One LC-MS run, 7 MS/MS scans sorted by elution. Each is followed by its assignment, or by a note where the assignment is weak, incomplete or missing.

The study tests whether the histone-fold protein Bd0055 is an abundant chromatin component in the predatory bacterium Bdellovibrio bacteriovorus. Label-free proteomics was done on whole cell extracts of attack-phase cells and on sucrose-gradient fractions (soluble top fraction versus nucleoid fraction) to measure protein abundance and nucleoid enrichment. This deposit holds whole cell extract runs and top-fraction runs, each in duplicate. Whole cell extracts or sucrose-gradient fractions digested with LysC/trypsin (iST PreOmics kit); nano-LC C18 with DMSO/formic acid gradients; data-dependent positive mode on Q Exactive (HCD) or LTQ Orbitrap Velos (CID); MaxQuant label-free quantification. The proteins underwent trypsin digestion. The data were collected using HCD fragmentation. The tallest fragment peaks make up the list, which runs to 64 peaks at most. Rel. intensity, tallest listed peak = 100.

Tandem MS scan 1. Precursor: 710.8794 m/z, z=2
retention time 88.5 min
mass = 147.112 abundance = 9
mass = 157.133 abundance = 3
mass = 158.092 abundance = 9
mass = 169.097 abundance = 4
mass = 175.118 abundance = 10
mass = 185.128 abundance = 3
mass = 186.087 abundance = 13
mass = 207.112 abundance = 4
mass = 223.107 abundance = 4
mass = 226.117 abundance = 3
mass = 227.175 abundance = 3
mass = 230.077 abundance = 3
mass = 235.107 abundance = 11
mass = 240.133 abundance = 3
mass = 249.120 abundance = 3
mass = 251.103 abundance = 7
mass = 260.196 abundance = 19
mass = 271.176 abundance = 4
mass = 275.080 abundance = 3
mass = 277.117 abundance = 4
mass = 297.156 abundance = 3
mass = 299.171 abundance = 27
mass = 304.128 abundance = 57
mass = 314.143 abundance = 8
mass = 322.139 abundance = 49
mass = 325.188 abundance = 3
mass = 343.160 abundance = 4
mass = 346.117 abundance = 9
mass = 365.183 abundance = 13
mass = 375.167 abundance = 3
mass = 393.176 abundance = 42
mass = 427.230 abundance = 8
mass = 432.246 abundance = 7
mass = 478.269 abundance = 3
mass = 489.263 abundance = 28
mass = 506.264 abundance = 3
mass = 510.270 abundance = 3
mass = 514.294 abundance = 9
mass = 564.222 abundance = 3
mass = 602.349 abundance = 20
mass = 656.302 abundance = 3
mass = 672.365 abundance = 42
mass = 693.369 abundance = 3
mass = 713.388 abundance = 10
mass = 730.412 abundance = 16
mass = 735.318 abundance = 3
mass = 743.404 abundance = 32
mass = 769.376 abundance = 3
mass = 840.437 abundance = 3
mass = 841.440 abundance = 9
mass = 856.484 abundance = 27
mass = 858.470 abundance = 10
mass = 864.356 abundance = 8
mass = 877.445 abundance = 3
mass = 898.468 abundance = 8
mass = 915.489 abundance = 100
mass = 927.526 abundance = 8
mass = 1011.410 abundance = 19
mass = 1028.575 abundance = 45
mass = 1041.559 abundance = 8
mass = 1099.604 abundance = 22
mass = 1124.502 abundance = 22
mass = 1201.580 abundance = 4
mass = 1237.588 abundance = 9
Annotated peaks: 147.11 (y1); 260.20 (y2); 432.25 (y4); 489.26 (y5); 602.35 (y6); 730.41 (y7); 858.47 (y8); 915.49 (y9); 1028.58 (y10); 1099.60 (y11); 322.14 (b3); 393.18 (b4); 506.26 (b5); 713.39 (y7-NH3); 841.44 (y8-NH3); 898.47 (y9-NH3); 304.13 (b3-H2O); 375.17 (b4-H2O); 365.18 (a4); 157.13 (int. AI-CO); 158.09 (int. GQ-CO); 185.13 (int. AI); 186.09 (int. GQ); 207.11 (int. YA-CO); 223.11 (int. SY-CO); 230.08 (int. GGN[Deamidated]); 235.11 (int. YA); 251.10 (int. SY); 299.17 (int. IGQ); 314.14 (int. GQQ); 343.16 (int. IGGN[Deamidated]); 427.23 (int. IGQQ)
Best match: ASYAIGQQIGGN[Deamidated]LK
Assignment confidence: probable, 90%
Molecular formula: C62H101N17O21
Theoretical neutral mass: 1419.7358 Da
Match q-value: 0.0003
Neutral mass: 1419.744 Da

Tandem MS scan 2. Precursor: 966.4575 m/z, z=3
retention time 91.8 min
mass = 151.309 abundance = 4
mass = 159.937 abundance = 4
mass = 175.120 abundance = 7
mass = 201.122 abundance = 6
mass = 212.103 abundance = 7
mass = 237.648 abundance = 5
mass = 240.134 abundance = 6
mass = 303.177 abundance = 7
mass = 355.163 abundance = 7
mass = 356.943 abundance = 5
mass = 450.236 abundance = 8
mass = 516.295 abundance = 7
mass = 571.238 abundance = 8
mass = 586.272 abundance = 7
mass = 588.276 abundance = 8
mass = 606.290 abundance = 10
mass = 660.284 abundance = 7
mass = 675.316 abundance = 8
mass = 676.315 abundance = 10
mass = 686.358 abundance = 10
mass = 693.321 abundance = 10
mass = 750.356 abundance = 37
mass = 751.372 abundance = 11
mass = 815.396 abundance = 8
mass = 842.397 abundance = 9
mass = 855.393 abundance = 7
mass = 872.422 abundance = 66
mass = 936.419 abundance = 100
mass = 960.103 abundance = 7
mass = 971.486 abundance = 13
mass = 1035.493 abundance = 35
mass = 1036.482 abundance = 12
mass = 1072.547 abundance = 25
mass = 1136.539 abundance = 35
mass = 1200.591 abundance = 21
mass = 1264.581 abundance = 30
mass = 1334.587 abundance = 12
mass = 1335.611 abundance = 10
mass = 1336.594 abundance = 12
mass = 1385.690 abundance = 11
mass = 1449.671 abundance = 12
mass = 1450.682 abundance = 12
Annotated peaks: 175.12 (y1); 303.18 (y2); 516.30 (y4); 750.36 (y6); 936.42 (y8); 1035.49 (y9); 1136.54 (y10); 1264.58 (y12); 1335.61 (y13); 1449.67 (y15); 606.29 (b6); 693.32 (b7); 1334.59 (b13); 686.36 (y6-CH4SO); 815.40 (y7-CH4SO); 872.42 (y8-CH4SO); 971.49 (y9-CH4SO); 1200.59 (y12-CH4SO); 240.13 (b3-H2O); 588.28 (b6-H2O); 675.32 (b7-H2O); 960.10 (precursor-H2O+++); 201.12 (int. SL); 355.16 (int. PEQ); 571.24 (int. PEQTD); 676.32 (b7-H2O iso1); 1450.68 (y15 iso1)
Best match: GSLGYQSPEQTDAIGGAGATVGESM[Oxidation]NVQR selected as M+1
Assignment confidence: probable, 90%
Molecular formula: C118H190N36O47S
Theoretical neutral mass: 2895.3305 Da
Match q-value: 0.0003
Protein match: Alginate export domain-containing protein (Bd3348, Q6MI29)
Species: Bdellovibrio bacteriovorus
Neutral mass: 2896.351 Da (M+1 peak)

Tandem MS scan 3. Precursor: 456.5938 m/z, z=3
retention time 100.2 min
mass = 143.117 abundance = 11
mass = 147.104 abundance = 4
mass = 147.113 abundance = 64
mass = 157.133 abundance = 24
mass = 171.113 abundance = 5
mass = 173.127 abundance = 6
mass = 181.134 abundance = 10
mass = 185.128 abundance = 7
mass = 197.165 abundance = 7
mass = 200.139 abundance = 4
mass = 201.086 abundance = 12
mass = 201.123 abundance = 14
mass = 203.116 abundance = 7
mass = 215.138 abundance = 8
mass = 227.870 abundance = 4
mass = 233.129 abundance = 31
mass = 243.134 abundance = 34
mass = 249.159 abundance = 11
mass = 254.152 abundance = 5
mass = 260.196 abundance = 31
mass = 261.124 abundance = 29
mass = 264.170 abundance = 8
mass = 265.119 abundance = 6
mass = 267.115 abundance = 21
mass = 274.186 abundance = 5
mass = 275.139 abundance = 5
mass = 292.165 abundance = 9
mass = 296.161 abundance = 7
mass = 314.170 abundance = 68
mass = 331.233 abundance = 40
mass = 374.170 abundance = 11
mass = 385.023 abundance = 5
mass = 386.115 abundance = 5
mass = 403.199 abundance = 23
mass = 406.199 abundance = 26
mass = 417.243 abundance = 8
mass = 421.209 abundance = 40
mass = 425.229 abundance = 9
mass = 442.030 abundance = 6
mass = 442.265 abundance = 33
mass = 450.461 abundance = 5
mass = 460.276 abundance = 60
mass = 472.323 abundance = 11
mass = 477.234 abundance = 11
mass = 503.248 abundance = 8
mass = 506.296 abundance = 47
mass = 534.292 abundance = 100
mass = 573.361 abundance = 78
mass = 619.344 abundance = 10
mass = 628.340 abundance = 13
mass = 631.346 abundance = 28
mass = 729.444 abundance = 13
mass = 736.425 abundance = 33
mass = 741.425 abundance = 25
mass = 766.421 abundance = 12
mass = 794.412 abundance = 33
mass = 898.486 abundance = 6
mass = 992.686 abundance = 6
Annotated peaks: 147.11 (y1); 260.20 (y2); 331.23 (y3); 460.28 (y4); 573.36 (y5); 736.43 (y6); 417.24 (y7++); 292.17 (b2); 421.21 (b3); 534.29 (b4); 631.35 (b5); 794.41 (b6); 442.27 (y4-H2O); 275.14 (b2-NH3); 403.20 (b3-H2O); 264.17 (a2); 506.30 (a4); 157.13 (int. AI-CO); 185.13 (int. AI); 201.09 (int. EA); 215.14 (int. EI-CO); 233.13 (int. PY-CO); 243.13 (int. EI); 261.12 (int. PY); 296.16 (int. IEA-H2O); 314.17 (int. IEA); 406.20 (int. YEI); 477.23 (int. YIEA); 503.25 (int. YEIP)
Best match: KYEIPYIEAIK selected as M+1
Assignment confidence: secure, 99%
Molecular formula: C66H103N13O18
Theoretical neutral mass: 1365.7544 Da
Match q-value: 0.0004
Protein match: Pilus assembly protein PilM (B9G79_10940, A0A1Z3N9A0)
Species: Bdellovibrio bacteriovorus
Neutral mass: 1366.760 Da (M+1 peak)

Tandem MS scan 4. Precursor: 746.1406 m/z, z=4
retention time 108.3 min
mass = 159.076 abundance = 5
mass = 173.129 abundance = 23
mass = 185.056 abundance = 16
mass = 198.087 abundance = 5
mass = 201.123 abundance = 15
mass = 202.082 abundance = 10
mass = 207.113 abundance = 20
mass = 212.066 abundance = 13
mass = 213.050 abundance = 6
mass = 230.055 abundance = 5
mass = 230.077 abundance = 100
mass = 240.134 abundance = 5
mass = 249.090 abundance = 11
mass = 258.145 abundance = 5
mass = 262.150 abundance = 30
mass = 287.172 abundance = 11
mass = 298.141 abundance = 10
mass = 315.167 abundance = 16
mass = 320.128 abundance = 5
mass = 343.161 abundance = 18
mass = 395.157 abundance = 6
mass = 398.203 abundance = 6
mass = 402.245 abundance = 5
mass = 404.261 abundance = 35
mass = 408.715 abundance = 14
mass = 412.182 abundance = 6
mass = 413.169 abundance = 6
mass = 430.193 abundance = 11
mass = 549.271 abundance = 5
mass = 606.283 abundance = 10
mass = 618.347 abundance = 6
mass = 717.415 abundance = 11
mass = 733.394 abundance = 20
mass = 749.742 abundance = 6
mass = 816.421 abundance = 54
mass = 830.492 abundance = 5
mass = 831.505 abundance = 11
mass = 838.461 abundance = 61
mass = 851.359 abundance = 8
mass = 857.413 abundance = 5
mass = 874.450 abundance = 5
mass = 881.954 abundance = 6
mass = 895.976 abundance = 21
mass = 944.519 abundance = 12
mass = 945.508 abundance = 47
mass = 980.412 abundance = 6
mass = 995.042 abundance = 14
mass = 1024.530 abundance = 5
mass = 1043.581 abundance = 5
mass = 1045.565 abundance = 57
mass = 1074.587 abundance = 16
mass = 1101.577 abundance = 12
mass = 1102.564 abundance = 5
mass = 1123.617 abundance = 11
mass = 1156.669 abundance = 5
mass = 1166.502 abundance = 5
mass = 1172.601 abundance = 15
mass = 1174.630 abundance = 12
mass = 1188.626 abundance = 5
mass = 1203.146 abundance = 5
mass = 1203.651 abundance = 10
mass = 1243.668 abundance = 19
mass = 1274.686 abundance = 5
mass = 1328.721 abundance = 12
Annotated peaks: 404.26 (y3); 816.42 (y7); 408.72 (y7++); 944.52 (y8); 1043.58 (y9); 1156.67 (y10); 1328.72 (y12); 733.39 (y13++); 838.46 (y15++); 895.98 (y16++); 945.51 (y17++); 995.04 (y18++); 1045.57 (y19++); 1123.62 (y21++); 230.08 (b2); 343.16 (b3); 430.19 (b4); 212.07 (b2-H2O); 213.05 (b2-NH3); 412.18 (b4-H2O); 413.17 (b4-NH3); 1172.60 (b12-H2O); 202.08 (a2); 315.17 (a3); 159.08 (int. GT); 173.13 (int. IS-CO); 201.12 (int. IS); 240.13 (int. TGV-H2O); 258.15 (int. TGV); 298.14 (int. PAE)
Best match: DNISFGTGVTVVDPLHGDIVKPAEDTRK selected as M+1
Assignment confidence: secure, 99%
Molecular formula: C130H210N36O44
Theoretical neutral mass: 2979.5302 Da
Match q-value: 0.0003
Protein match: Uncharacterized protein (Bd3000, Q6MIZ4)
Species: Bdellovibrio bacteriovorus
Neutral mass: 2980.533 Da (M+1 peak)

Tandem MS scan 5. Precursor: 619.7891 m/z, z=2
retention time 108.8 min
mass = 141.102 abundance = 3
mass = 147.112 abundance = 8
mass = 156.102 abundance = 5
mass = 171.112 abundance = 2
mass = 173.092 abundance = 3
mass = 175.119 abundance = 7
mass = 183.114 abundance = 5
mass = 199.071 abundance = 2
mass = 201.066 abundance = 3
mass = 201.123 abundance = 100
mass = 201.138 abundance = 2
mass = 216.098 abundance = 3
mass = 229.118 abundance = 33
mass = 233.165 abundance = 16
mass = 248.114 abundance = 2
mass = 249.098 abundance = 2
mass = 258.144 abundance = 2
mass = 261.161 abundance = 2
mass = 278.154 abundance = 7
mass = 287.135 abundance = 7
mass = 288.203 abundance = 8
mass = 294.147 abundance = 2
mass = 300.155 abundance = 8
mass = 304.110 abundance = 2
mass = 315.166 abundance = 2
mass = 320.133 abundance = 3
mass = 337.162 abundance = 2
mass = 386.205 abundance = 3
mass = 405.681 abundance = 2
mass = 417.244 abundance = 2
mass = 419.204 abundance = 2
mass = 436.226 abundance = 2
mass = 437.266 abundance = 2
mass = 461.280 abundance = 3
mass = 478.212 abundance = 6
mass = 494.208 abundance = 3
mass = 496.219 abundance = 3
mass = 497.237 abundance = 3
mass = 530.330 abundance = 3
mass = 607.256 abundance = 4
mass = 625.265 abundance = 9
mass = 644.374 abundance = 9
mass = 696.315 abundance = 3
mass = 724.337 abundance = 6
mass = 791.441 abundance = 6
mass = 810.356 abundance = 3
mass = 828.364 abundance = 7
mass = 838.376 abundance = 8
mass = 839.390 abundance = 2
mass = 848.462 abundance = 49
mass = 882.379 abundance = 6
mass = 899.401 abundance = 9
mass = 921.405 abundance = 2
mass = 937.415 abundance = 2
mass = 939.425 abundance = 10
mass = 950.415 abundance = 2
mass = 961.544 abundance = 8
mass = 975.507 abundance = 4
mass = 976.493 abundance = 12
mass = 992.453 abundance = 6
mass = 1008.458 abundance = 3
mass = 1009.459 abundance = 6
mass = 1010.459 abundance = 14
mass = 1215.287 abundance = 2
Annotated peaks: 147.11 (y1); 278.15 (y2); 496.22 (y3); 625.27 (y4); 724.34 (y5); 838.38 (y6); 939.43 (y7); 1010.46 (y8); 229.12 (b2); 300.16 (b3); 478.21 (y3-H2O); 607.26 (y4-H2O); 921.41 (y7-H2O); 992.45 (y8-H2O); 497.24 (b5-H2O); 201.12 (a2); 173.09 (int. AT); 216.10 (int. TN); 287.14 (int. ATN); 315.17 (int. TNV); 386.21 (int. ATNV)
Best match: DIATNVEW[Dioxidation]MK
Assignment confidence: probable, 85%
Molecular formula: C53H83N13O19S
Theoretical neutral mass: 1237.5649 Da
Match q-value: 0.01
Protein match: Peptidoglycan-associated lipoprotein (pal, A0A1Z3NBG7)
Species: Bdellovibrio bacteriovorus
Neutral mass: 1237.564 Da

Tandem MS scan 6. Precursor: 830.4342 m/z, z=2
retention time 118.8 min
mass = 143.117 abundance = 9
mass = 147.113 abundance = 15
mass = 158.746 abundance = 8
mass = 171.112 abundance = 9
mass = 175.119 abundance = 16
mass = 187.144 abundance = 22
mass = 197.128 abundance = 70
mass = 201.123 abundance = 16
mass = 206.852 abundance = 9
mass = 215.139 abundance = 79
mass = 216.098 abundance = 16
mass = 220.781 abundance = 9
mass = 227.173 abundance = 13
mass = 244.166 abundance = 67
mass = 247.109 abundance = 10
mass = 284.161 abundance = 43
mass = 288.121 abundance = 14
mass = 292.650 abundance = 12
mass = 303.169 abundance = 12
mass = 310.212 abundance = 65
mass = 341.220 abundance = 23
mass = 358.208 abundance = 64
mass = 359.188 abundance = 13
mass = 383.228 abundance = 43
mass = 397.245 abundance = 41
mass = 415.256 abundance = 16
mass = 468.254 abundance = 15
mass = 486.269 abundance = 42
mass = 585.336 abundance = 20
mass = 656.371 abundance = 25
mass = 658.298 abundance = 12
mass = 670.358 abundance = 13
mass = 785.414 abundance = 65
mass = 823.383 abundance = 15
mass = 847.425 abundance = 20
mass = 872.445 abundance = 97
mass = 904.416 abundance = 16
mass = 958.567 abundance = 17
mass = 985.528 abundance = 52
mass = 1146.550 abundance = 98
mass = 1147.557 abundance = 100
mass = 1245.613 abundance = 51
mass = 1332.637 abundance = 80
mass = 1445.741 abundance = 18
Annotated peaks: none
Best match: no confident match
Neutral mass: 1658.854 Da

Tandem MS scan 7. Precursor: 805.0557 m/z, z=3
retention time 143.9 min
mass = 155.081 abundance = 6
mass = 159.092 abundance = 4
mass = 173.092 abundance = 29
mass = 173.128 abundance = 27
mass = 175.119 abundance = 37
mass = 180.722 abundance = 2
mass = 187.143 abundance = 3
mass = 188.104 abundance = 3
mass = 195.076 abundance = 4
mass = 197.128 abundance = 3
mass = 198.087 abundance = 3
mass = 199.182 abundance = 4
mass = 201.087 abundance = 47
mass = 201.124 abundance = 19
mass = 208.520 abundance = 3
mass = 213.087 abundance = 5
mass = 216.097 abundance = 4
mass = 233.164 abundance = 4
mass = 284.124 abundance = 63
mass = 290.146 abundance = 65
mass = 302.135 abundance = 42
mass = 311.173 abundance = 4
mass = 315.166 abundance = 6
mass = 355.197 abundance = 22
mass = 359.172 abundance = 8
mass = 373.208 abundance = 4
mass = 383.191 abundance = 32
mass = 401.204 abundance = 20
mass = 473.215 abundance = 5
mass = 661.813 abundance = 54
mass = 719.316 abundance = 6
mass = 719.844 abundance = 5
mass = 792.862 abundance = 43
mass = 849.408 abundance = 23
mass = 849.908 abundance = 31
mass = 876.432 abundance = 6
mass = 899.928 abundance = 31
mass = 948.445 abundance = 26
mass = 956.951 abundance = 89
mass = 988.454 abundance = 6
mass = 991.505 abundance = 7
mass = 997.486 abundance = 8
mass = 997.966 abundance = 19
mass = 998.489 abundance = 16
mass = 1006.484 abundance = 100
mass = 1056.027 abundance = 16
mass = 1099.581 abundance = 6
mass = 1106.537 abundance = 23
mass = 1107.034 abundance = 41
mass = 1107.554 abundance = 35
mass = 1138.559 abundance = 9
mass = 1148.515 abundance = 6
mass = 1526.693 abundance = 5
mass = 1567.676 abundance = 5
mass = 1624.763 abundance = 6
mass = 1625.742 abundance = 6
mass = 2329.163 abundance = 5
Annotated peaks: 175.12 (y1); 290.15 (y2); 876.43 (y7); 661.81 (y11++); 792.86 (y13++); 849.41 (y14++); 899.93 (y15++); 956.95 (y16++); 1006.48 (y17++); 1056.03 (y18++); 1106.54 (y19++); 201.09 (b2); 302.14 (b3); 401.20 (b4); 988.45 (y8-NH3); 1567.68 (y13-NH3); 948.45 (y16-NH3++); 997.49 (y17-H2O++); 997.97 (y17-NH3++); 284.12 (b3-H2O); 383.19 (b4-H2O); 173.09 (a2); 373.21 (a4); 173.13 (int. TV-CO); 188.10 (int. NT-CO); 198.09 (int. NT-H2O); 201.12 (int. TV); 216.10 (int. NT); 315.17 (int. VNT); 849.91 (y14++ iso1); 1107.03 (y19++ iso1)
Best match: AETVVNTIFDSMVEALMRDDR selected as M+1
Assignment confidence: secure, 99%
Molecular formula: C101H166N28O36S2
Theoretical neutral mass: 2411.1461 Da
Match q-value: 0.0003
Neutral mass: 2412.145 Da (M+1 peak)